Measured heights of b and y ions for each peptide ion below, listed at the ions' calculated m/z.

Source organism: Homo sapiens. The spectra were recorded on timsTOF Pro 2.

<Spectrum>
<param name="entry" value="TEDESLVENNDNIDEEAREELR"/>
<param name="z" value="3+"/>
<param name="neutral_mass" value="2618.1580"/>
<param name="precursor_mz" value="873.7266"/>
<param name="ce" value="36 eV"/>
<mz>1073.006 573.773 675.283 923.414 451.738 858.893 1246.507 801.871 346.124 1195.041 1029.490 744.850 972.948 475.167 562.199 903.394 687.336 1137.528 774.352</mz>
<intensity>100 97 88 66 57 48 48 46 42 41 37 37 37 36 30 28 28 26 14</intensity>
<label>"y(18)++" "y(9)++" "b(6)+" "y(15)++" "y(7)++" "y(14)++" "b(11)+" "y(13)++" "b(3)+" "y(20)++" "y(17)++" "y(12)++" "y(16)++" "b(4)+" "b(5)+" "b(8)+" "y(11)++" "y(19)++" "b(7)+"</label>
</Spectrum>

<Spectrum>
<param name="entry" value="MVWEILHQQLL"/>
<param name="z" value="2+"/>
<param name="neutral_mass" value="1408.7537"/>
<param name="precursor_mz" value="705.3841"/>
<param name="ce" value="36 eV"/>
<mz>659.322 417.195 751.446 1179.652 638.362 546.238 993.573</mz>
<intensity>100 82 79 73 60 27 12</intensity>
<label>"b(5)+" "b(3)+" "y(6)+" "y(9)+" "y(5)+" "b(4)+" "y(8)+"</label>
</Spectrum>

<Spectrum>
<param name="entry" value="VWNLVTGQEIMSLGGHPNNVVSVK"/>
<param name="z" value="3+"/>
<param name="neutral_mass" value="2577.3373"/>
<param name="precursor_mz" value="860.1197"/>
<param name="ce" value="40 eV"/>
<mz>1090.081 984.004 531.350 333.213 400.198 770.420 1033.539 933.481 654.357 713.398 1147.102 856.489 612.350 513.282 286.155 1551.831 1220.675 1050.569 1107.591</mz>
<intensity>100 89 86 85 84 61 59 58 56 55 54 48 45 44 40 40 32 15 14</intensity>
<label>"y(21)++" "y(19)++" "y(5)+" "y(3)+" "b(3)+" "b(7)+" "y(20)++" "y(18)++" "y(13)++" "b(6)+" "y(22)++" "y(8)+" "b(5)+" "b(4)+" "b(2)+" "y(15)+" "y(12)+" "y(10)+" "y(11)+"</label>
</Spectrum>

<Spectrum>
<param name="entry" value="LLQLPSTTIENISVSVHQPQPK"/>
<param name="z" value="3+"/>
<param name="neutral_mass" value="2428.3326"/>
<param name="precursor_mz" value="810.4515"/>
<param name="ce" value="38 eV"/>
<mz>788.428 731.886 889.476 981.518 468.318 1106.595 920.495 227.175 932.992 1102.089 1219.679 753.451 355.234 1038.060 854.498 734.394 652.403 1333.722 469.277 1019.563</mz>
<intensity>100 82 75 71 70 68 65 62 60 60 56 55 53 41 36 25 22 21 20 17</intensity>
<label>"y(14)++" "y(13)++" "y(16)++" "y(18)++" "b(4)+" "y(10)+" "y(8)+" "b(2)+" "y(17)++" "y(20)++" "y(11)+" "b(7)+" "b(3)+" "y(19)++" "b(8)+" "y(6)+" "b(6)+" "y(12)+" "y(4)+" "y(9)+"</label>
</Spectrum>

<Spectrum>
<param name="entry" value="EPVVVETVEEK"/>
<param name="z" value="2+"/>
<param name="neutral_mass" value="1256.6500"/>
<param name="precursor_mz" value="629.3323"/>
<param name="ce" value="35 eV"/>
<mz>605.314 932.494 833.425 405.198 1031.562 504.266 425.239 276.155 734.357 524.308 1128.615</mz>
<intensity>100 99 78 73 54 49 45 38 28 24 8</intensity>
<label>"y(5)+" "y(8)+" "y(7)+" "y(3)+" "y(9)+" "y(4)+" "b(4)+" "y(2)+" "y(6)+" "b(5)+" "y(10)+"</label>
</Spectrum>

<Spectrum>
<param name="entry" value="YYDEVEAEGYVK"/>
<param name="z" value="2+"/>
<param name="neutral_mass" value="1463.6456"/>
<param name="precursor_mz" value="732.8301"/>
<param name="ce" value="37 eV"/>
<mz>442.161 466.266 795.388 1056.416 1138.526 595.309 799.314 666.346 571.203 894.457 327.134 1301.590 999.394</mz>
<intensity>100 50 44 41 41 39 39 37 35 32 29 27 12</intensity>
<label>"b(3)+" "y(4)+" "y(7)+" "b(9)+" "y(10)+" "y(5)+" "b(6)+" "y(6)+" "b(4)+" "y(8)+" "b(2)+" "y(11)+" "b(8)+"</label>
</Spectrum>

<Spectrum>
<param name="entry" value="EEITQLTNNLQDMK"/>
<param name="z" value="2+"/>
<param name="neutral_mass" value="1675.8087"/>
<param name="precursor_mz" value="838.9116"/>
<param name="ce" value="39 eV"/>
<mz>372.177 714.367 278.153 601.283 521.239 393.180 634.323 862.409 1043.500 473.224 1204.599 1076.541 815.415 963.456 1305.647 1530.710 748.366 1399.670 1418.731</mz>
<intensity>100 65 63 61 58 53 48 47 42 40 40 37 33 33 30 25 15 15 15</intensity>
<label>"b(3)+" "b(6)+" "y(2)+" "b(5)+" "y(4)+" "y(3)+" "y(5)+" "y(7)+" "b(9)+" "b(4)+" "y(10)+" "y(9)+" "b(7)+" "y(8)+" "y(11)+" "b(13)+" "y(6)+" "b(12)+" "y(12)+"</label>
</Spectrum>

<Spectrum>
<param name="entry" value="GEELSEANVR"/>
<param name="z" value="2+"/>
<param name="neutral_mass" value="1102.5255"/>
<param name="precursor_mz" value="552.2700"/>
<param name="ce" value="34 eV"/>
<mz>588.310 675.342 788.426 917.469 459.267</mz>
<intensity>100 77 56 43 36</intensity>
<label>"y(5)+" "y(6)+" "y(7)+" "y(8)+" "y(4)+"</label>
</Spectrum>

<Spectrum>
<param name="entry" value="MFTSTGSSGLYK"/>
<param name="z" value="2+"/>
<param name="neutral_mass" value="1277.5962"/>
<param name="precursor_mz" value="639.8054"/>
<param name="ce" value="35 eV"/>
<mz>899.447 279.116 380.164 812.415 480.282 654.346 711.367 1000.495 310.176 423.260 567.314 467.196 1147.563</mz>
<intensity>100 95 93 93 80 70 65 56 53 50 50 35 20</intensity>
<label>"y(9)+" "b(2)+" "b(3)+" "y(8)+" "y(4)+" "y(6)+" "y(7)+" "y(10)+" "y(2)+" "y(3)+" "y(5)+" "b(4)+" "y(11)+"</label>
</Spectrum>

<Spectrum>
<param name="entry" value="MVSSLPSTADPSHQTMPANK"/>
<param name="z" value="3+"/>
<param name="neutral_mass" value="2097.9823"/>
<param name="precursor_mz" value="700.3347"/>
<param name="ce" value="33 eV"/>
<mz>1581.733 231.116 770.359 791.370 518.264 661.334 989.461 891.428 934.944 429.246 555.772 560.286 1110.536 789.392 405.180</mz>
<intensity>100 99 95 77 71 70 66 61 61 57 55 47 33 24 12</intensity>
<label>"y(15)+" "b(2)+" "b(15)++" "y(15)++" "b(5)+" "y(6)+" "b(10)+" "y(17)++" "y(18)++" "y(4)+" "y(10)++" "y(5)+" "y(10)+" "y(7)+" "b(4)+"</label>
</Spectrum>

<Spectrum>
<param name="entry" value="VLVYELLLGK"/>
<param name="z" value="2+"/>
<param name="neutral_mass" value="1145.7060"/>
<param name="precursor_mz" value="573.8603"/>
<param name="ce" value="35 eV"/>
<mz>317.218 213.160 543.386 934.561 430.302 604.334 835.492 672.429 1047.645 717.418</mz>
<intensity>100 69 40 37 36 21 18 17 17 7</intensity>
<label>"y(3)+" "b(2)+" "y(5)+" "y(8)+" "y(4)+" "b(5)+" "y(7)+" "y(6)+" "y(9)+" "b(6)+"</label>
</Spectrum>

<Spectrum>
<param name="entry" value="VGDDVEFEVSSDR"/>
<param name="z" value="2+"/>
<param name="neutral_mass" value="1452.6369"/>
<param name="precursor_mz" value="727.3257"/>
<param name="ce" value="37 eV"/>
<mz>387.151 272.124 692.321 464.210 486.219 968.432 762.330 377.178 839.389 563.278 290.146 1067.500 990.441 615.262 1297.554 1182.527 1354.576 891.373</mz>
<intensity>100 96 89 60 48 48 47 46 45 40 34 33 29 27 25 21 18 5</intensity>
<label>"b(4)+" "b(3)+" "y(6)+" "y(4)+" "b(5)+" "y(8)+" "b(7)+" "y(3)+" "y(7)+" "y(5)+" "y(2)+" "y(9)+" "b(9)+" "b(6)+" "y(11)+" "y(10)+" "y(12)+" "b(8)+"</label>
</Spectrum>